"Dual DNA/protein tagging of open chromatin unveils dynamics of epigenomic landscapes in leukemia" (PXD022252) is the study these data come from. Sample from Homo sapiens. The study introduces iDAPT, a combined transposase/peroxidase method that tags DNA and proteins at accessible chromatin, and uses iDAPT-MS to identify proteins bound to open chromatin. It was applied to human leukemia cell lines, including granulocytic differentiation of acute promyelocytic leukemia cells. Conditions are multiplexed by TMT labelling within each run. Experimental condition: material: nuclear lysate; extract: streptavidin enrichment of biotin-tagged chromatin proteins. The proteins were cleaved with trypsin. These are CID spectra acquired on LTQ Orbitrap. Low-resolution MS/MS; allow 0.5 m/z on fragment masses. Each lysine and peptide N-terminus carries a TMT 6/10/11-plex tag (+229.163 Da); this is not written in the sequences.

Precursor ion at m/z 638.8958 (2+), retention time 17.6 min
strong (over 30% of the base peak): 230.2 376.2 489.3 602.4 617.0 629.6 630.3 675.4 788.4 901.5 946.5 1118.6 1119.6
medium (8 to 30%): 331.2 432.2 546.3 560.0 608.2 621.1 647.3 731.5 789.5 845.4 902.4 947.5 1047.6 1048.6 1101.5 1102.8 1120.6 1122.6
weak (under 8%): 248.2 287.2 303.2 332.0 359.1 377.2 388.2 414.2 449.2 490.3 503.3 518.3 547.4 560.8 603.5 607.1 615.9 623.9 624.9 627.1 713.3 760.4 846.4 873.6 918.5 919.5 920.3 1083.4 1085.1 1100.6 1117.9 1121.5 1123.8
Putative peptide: TTNEIIK - 99%
Chemical formula: C51[13C]8H103N11[15N]2O17; Calculated monoisotopic mass: 1275.7804 Da; Precursor error: -2.6 ppm; Matched intensity: 53%; Bond coverage: 6 of 6; Protein's organism: Homo sapiens
Assignments: 376.2 is y1, 489.3 is y2, 602.4 is y3, 731.5 is y4, 845.4 is y5, 946.5 is y6, 331.2 is b1, 432.2 is b2, 546.3 is b3, 675.4 is b4, 788.4 is b5, 901.5 is b6, 359.1 is y1-NH3, 414.2 is b2-H2O, 303.2 is a1, 518.3 is a3, 647.3 is a4, 760.4 is a5, 873.6 is a6, 630.3 is prec-H2O(2+), 377.2 is y1 M+1, 490.3 is y2 M+1, 547.4 is b3 M+1, 603.5 is y3 M+1, 789.5 is b5 M+1, 846.4 is y5 M+1, 902.4 is b6 M+1, 947.5 is y6 M+1